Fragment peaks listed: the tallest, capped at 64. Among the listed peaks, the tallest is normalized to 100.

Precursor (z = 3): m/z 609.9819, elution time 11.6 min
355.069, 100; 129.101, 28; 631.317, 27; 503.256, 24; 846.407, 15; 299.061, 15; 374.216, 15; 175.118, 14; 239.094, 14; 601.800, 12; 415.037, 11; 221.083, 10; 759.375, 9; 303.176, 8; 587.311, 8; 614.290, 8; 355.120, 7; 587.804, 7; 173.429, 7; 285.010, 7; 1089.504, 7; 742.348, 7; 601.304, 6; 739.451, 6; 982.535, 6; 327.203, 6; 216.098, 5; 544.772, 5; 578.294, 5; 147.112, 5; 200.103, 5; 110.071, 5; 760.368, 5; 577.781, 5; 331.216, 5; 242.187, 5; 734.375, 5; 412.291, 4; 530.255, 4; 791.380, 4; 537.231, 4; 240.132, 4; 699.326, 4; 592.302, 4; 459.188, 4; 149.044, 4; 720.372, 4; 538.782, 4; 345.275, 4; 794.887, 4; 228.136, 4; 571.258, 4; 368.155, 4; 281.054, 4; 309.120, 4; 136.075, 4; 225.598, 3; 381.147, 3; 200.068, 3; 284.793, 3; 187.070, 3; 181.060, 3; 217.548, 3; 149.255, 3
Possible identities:
  LKAVQAQGGESQQEAQR, confident
Chemical formula: C74H126N26O28; Monoisotopic mass: 1826.9235 Da; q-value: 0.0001; Source protein: Nuclear mitotic apparatus protein 1 (NUMA1, Q14980); Precursor neutral mass: 1826.924 Da; Order not fixed by the main ion series: L1-K2, A3-V4, Q5-Q7, G8-E10
Ion assignments:
355.069, 100 "unassigned"; 129.101, 28 "unassigned"; 631.317, 27 "y5"; 503.256, 24 "y4"; 846.407, 15 "y7"; 299.061, 15 "unassigned"; 374.216, 15 "y3"; 175.118, 14 "y1"; 239.094, 14 "unassigned"; 601.800, 12 "unassigned"; 415.037, 11 "unassigned"; 221.083, 10 "unassigned"; 759.375, 9 "y6"; 303.176, 8 "y2"; 587.311, 8 "unassigned"; 614.290, 8 "y5-NH3"; 355.120, 7 "unassigned"; 587.804, 7 "unassigned"; 173.429, 7 "unassigned"; 285.010, 7 "unassigned"; 1089.504, 7 "y10"; 742.348, 7 "y6-NH3"; 601.304, 6 "unassigned"; 739.451, 6 "b7"; 982.535, 6 "b10"; 327.203, 6 "unassigned"; 216.098, 5 "unassigned"; 544.772, 5 "unassigned"; 578.294, 5 "unassigned"; 147.112, 5 "unassigned"; 200.103, 5 "unassigned"; 110.071, 5 "unassigned"; 760.368, 5 "unassigned"; 577.781, 5 "unassigned"; 331.216, 5 "unassigned"; 242.187, 5 "b2"; 734.375, 5 "unassigned"; 412.291, 4 "b4"; 530.255, 4 "unassigned"; 791.380, 4 "unassigned"; 537.231, 4 "unassigned"; 240.132, 4 "unassigned"; 699.326, 4 "unassigned"; 592.302, 4 "unassigned"; 459.188, 4 "unassigned"; 149.044, 4 "unassigned"; 720.372, 4 "unassigned"; 538.782, 4 "unassigned"; 345.275, 4 "unassigned"; 794.887, 4 "unassigned"; 228.136, 4 "unassigned"; 571.258, 4 "unassigned"; 368.155, 4 "unassigned"; 281.054, 4 "unassigned"; 309.120, 4 "unassigned"; 136.075, 4 "unassigned"; 225.598, 3 "unassigned"; 381.147, 3 "unassigned"; 200.068, 3 "unassigned"; 284.793, 3 "unassigned"; 187.070, 3 "unassigned"; 181.060, 3 "unassigned"; 217.548, 3 "unassigned"; 149.255, 3 "unassigned"

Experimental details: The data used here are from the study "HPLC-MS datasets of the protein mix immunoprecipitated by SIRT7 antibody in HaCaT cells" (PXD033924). Sample from Homo sapiens. Experimental condition: strain: HaCaT; material: keratinocyte cell lysate; medium: DMEM with 10% fetal bovine serum. Cleaved with trypsin. Mass spectrometer: Orbitrap Fusion. Fragmentation method: HCD.